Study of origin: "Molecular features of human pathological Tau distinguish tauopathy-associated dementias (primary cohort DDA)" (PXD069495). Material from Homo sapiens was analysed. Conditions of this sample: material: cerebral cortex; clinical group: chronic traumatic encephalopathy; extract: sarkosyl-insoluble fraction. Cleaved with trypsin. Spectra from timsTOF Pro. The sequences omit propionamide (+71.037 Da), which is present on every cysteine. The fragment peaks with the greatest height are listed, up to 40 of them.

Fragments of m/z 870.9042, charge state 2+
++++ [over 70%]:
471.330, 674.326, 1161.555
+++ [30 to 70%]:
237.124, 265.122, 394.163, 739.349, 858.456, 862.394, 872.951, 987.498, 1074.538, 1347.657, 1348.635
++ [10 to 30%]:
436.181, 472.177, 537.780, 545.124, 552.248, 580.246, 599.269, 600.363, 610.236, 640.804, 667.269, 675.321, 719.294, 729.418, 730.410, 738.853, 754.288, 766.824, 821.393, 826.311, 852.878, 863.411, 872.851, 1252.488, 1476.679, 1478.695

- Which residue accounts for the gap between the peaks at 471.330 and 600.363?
  The residue matching the gap of 129.033 is glutamate (E), residue mass 129.043.

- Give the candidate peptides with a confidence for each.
  TYEWSSEEEEPVKK (confidence 99%)

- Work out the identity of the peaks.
  1161.555,y10
674.326,y11 2+
471.330,y4
858.456,y7
1074.538,y9
265.122,b2
394.163,b3
237.124,a2
987.498,y8
1347.657,y11
862.394,parent-NH3 2+
667.269,b5
738.853,y12 2+
600.363,y5
552.248,a4
729.418,y6
580.246,b4
1476.679,y12
1252.488,b10-H2O
537.780,y9 2+

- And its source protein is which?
  Atlastin-1 (ATL1, Q8WXF7), residues 18 to 31.